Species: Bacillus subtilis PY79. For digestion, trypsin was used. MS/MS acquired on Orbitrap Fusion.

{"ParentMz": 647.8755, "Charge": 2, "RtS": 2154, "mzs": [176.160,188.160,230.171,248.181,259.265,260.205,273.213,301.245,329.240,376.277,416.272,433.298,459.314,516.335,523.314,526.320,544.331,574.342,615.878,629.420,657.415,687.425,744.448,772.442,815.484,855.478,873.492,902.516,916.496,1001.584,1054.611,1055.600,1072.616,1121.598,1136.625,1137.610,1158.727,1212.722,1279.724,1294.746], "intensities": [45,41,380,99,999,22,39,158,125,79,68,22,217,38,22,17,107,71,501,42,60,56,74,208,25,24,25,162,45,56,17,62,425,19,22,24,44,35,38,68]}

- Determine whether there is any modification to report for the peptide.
  Yes - a TMT 6/10/11-plex tag on the N-terminus, oxidation on M6 and a TMT 6/10/11-plex tag on K7.

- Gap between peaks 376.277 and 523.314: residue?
  The residue matching the gap of 147.037 is methionine (M) with oxidation, residue mass 147.035.

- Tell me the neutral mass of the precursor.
  1293.736 Da, found by subtracting 1.00728 from the m/z and multiplying the difference by 2.

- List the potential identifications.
  (tmt)-VSQLDM(ox)K(tmt) (secure)

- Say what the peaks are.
  y1 376.277, y2 523.314, b1 329.240, b2 416.272, b3 544.331, b4 657.415, b5 772.442, y2-CH4SO 459.314, y3-CH4SO 574.342, y4-CH4SO 687.425, y5-CH4SO 815.484, y6-CH4SO 902.516, b3-H2O 526.320, b6-CH4SO 855.478, a1 301.245, a3 516.335, a4 629.420, a5 744.448, p-CH4SO(2+) 615.878, p 1294.746, intact tag 230.171